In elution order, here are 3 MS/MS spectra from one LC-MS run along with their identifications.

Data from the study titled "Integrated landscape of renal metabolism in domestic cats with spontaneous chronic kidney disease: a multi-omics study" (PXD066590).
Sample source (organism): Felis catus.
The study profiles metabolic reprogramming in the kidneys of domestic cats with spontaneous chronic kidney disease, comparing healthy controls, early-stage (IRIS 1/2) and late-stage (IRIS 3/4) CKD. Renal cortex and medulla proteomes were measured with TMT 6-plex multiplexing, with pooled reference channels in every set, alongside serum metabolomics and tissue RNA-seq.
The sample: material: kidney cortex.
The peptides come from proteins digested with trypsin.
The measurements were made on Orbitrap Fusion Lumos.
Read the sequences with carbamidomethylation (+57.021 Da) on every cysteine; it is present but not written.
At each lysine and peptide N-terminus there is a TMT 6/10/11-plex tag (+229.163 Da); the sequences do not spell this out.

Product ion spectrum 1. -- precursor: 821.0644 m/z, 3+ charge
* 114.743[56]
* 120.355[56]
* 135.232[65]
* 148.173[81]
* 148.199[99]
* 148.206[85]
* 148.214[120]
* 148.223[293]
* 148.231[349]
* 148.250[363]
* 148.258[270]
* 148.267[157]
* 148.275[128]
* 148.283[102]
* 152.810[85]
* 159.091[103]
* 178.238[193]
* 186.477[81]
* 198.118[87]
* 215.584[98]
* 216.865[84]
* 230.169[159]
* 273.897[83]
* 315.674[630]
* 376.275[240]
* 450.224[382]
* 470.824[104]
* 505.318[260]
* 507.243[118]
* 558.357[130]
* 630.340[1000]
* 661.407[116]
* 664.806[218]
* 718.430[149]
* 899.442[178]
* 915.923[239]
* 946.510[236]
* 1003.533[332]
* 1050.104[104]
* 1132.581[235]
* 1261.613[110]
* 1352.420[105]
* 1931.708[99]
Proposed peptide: REDPGDNWEEGGGGGGGVEK picked at isotope +1
Reliability: 0.99
Mods: only the fixed ones | Formula: C97[13C]8H160N28[15N]2O38 | Intensity explained: 58% | Backbone bonds with an ion: 11 of 19 | From protein: CDV3 homolog (CDV3, A0ABI8A2U5) | Residues: 116-135 | Taxon: Felis catus | Neutral mass: 2460.171 Da (M+1 peak)
Peak identities: 376.275 [y1], 505.318 [y2], 661.407 [y4], 718.430 [y5], 946.510 [y9], 1003.533 [y10], 1132.581 [y11], 1261.613 [y12], 915.923 [y17++], 630.340 [b3], 315.674 [b3++], 899.442 [b6], 450.224 [b6++], 507.243 [b7++], 664.806 [b9++], 159.091 [Imm-W], 230.169 [tag ion]

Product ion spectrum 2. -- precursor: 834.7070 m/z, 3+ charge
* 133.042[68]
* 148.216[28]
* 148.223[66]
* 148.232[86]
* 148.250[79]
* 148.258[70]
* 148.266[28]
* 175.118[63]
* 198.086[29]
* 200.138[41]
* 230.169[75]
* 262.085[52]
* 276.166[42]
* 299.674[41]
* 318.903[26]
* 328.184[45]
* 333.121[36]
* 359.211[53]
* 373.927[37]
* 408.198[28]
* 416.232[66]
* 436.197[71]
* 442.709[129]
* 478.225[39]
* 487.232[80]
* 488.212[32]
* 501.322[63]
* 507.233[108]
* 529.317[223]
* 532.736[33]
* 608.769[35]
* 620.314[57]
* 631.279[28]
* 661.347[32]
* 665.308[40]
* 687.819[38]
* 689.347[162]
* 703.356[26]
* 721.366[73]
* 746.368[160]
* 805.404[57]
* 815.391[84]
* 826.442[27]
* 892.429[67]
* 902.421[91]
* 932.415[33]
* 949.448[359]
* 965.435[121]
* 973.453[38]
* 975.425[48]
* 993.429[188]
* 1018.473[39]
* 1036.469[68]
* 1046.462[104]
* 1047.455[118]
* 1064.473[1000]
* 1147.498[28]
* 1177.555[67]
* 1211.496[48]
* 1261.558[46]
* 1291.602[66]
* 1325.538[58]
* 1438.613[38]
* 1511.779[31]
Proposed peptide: EGICGSCAM[Oxidation]NIN[Deamidated]GGNTLACTR
Reliability: 0.90
Mods: oxidation on M9 and deamidation on N12 | Formula: C94[13C]4H165N30[15N]O37S4 | Intensity explained: 74% | Backbone bonds with an ion: 18 of 20 | From protein: Succinate dehydrogenase [ubiquinone] iron-sulfur subunit, mitochondrial (SDHB, A0ABI7ZAK4) | Residues: 96-116 | Taxon: Felis catus | Neutral mass: 2501.099 Da
Peak identities: 175.118 [y1], 276.166 [y2], 436.197 [y3], 507.233 [y4], 620.314 [y5], 721.366 [y6], 892.429 [y8], 949.448 [y9], 532.736 [y10++], 1177.555 [y11], 1291.602 [y12], 359.211 [b1], 416.232 [b2], 529.317 [b3], 689.347 [b4], 746.368 [b5], 993.429 [b7], 1064.473 [b8], 1211.496 [b9], 1325.538 [b10], 1438.613 [b11], 703.356 [y6-H2O], 932.415 [y9-NH3], 1047.455 [y10-NH3], 815.391 [b6-H2O], 975.425 [b7-H2O], 1046.462 [b8-H2O], 1147.498 [b9-CH4SO], 501.322 [a3], 661.347 [a4], 965.435 [a7], 1036.469 [a8], 262.085 [int(M[Oxidation]N)], 333.121 [int(AM[Oxidation]N)], 133.042 [Imm-C(cam)], 230.169 [tag ion]

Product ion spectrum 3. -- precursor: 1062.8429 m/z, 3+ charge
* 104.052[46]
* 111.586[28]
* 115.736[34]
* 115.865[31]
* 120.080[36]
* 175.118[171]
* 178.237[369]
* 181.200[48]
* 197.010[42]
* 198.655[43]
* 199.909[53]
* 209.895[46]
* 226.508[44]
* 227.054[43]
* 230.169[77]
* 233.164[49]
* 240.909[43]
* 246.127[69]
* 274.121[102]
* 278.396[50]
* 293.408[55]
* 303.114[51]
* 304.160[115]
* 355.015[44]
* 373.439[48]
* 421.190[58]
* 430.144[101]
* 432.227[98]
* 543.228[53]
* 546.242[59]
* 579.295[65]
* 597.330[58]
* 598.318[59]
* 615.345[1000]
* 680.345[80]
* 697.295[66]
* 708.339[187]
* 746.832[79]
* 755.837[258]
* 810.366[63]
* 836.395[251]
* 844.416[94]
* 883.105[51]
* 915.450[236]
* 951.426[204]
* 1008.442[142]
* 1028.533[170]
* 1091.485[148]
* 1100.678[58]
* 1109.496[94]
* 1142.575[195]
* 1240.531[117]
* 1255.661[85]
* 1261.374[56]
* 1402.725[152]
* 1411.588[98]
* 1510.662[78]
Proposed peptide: SDFEQN[Deamidated]GTMGNVCLFLNLANDPTIER picked at isotope +1
Reliability: 0.90
Mods: deamidation on N6 | Formula: C133[13C]4H214N35[15N]O47S2 | Intensity explained: 69% | Backbone bonds with an ion: 19 of 25 | From protein: Vacuolar proton pump subunit B (ATP6V1B1, A0ABI7XNK7) | Residues: 240-265 | Taxon: Felis catus | Neutral mass: 3185.507 Da (M+1 peak)
Peak identities: 175.118 [y1], 304.160 [y2], 615.345 [y5], 844.416 [y7], 915.450 [y8], 1028.533 [y9], 1142.575 [y10], 1255.661 [y11], 1402.725 [y12], 432.227 [b2], 579.295 [b3], 708.339 [b4], 836.395 [b5], 951.426 [b6], 1008.442 [b7], 1109.496 [b8], 1240.531 [b9], 1411.588 [b11], 1510.662 [b12], 597.330 [y5-H2O], 598.318 [y5-NH3], 1091.485 [b8-H2O], 680.345 [a4], 246.127 [int(CL-CO)], 274.121 [int(CL)], 421.190 [int(CLF)], 104.052 [Imm-M], 120.080 [Imm-F], 230.169 [tag ion]